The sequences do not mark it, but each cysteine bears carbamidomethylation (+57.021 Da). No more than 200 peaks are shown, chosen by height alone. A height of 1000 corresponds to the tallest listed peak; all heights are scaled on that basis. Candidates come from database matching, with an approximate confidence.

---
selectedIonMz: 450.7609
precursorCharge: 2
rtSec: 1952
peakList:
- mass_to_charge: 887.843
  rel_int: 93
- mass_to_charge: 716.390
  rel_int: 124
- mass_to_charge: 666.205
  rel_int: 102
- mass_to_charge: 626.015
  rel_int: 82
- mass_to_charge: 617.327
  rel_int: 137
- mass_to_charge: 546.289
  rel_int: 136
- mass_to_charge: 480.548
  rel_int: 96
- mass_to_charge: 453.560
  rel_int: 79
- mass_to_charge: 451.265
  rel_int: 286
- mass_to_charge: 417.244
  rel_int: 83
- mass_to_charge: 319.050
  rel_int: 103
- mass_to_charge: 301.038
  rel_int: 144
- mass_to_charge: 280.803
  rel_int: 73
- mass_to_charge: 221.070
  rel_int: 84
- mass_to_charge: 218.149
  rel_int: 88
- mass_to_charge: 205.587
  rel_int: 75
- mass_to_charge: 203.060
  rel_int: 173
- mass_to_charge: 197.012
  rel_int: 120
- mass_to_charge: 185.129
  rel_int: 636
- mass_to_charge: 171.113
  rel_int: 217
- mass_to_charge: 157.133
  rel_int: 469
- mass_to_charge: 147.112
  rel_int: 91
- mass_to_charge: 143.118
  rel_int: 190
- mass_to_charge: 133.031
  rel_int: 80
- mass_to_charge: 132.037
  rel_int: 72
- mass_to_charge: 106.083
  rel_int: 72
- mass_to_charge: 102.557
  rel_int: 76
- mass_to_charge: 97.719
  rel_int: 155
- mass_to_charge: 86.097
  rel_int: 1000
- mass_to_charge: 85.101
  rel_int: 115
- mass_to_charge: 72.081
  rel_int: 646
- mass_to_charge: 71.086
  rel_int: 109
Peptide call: LAVAEAQAK
P(correct): 0.99
Elemental formula: C39H69N11O13
Calculated monoisotopic mass: 899.5076 Da
Mass error: -0.4 ppm
Share of listed intensity explained: 64%
From protein: Uncharacterized protein (CHLRE_03g148300v5, A0A2K3DVI2)
Location: 216-224
Neutral mass: 899.507 Da
Order not fixed by the main ion series: L1-A2, A6-Q7
Ions assigned:
* 147.112 = y1
* 218.149 = y2
* 417.244 = y4
* 546.289 = y5
* 617.327 = y6
* 716.390 = y7
* 185.129 = b2
* 157.133 = a2
* 143.118 = int. AV-CO
* 171.113 = int. AV
* 72.081 = V immonium
* 86.097 = L/I immonium

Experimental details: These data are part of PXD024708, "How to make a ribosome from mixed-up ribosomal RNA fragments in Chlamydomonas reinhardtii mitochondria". Source species: Chlamydomonas reinhardtii. The study characterises the mitochondrial ribosome of the green alga Chlamydomonas reinhardtii by biochemistry, cryo-EM, cryo-ET and amiRNA knockdowns. Mitoribosomes were isolated from purified mitochondria by sucrose density gradients, and gradient fractions were analysed by nanoLC-MS/MS to identify their protein composition. Only one run is deposited here. Methanol/ammonium acetate precipitation, DTT reduction, iodoacetamide alkylation, trypsin digestion; nanoLC (C18, 160 min gradient) on Q Exactive Plus, positive mode DDA, HCD top10. The peptides come from proteins digested with trypsin.